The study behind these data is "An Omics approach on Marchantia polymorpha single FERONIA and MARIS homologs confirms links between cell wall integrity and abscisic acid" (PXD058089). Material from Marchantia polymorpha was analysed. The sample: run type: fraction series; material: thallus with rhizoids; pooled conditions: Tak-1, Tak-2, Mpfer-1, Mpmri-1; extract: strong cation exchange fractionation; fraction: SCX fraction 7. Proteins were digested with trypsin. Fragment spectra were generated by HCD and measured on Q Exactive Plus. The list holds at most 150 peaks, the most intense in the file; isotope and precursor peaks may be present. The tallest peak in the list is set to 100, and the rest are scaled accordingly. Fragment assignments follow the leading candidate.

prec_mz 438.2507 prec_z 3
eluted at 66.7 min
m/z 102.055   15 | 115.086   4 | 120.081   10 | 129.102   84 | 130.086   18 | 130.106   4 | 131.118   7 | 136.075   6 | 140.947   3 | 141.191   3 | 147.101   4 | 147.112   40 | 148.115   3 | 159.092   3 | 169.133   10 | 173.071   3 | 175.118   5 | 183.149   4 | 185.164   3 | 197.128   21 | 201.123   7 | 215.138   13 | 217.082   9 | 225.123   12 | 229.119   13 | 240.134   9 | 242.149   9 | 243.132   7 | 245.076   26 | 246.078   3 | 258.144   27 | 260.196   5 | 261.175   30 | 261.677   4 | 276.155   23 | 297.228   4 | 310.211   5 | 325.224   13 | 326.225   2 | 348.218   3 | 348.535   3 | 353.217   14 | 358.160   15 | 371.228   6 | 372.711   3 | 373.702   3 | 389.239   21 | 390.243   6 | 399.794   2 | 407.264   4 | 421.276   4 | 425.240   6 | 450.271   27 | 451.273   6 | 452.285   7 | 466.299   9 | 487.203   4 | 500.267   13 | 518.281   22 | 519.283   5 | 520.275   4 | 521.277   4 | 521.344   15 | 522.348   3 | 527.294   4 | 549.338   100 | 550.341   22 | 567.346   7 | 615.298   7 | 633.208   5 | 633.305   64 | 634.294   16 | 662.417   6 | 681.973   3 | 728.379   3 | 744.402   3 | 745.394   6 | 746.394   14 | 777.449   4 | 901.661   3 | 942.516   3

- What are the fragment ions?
  147.112  y(1) +K
276.155  y(2) +E
389.239  y(3) +L
518.281  y(4) +E
633.305  y(5) +D
746.394  y(6) +L
373.702  y(6)++
942.516  y(8) +PV
243.132  b(2) +EL
371.228  b(3) +K
567.346  b(5) +PV
129.102  y(1)-H2O
130.086  y(1)-NH3
258.144  y(2)-H2O
500.267  y(4)-H2O
615.298  y(5)-H2O
728.379  y(6)-H2O
527.294  y(9)-NH3++
225.123  b(2)-H2O
353.217  b(3)-H2O
450.271  b(4)-H2O
549.338  b(5)-H2O
662.417  b(6)-H2O
777.449  b(7)-H2O
102.055  a(1)
215.138  a(2)
169.133  int. PV-CO
197.128  int. PV
201.123  int. LD-CO
217.082  int. DE-CO
229.119  int. LD
245.076  int. DE
310.211  int. PVL
325.224  int. KPV
358.160  int. LDE
425.240  int. PVLD
487.203  int. DELE
130.106  y(1)-H2O isotope
148.115  y(1) isotope
246.078  int. DE isotope
326.225  int. KPV isotope
390.243  y(3) isotope
451.273  b(4)-H2O isotope
519.283  y(4) isotope
550.341  b(5)-H2O isotope

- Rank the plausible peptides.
  ELKPVLDELEK
Probability correct: 99%

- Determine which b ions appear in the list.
  b2, b3 and b5.

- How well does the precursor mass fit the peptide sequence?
  The calculated value is m/z 438.2501, and the resulting error is +1.3 ppm.

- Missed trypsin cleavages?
  No.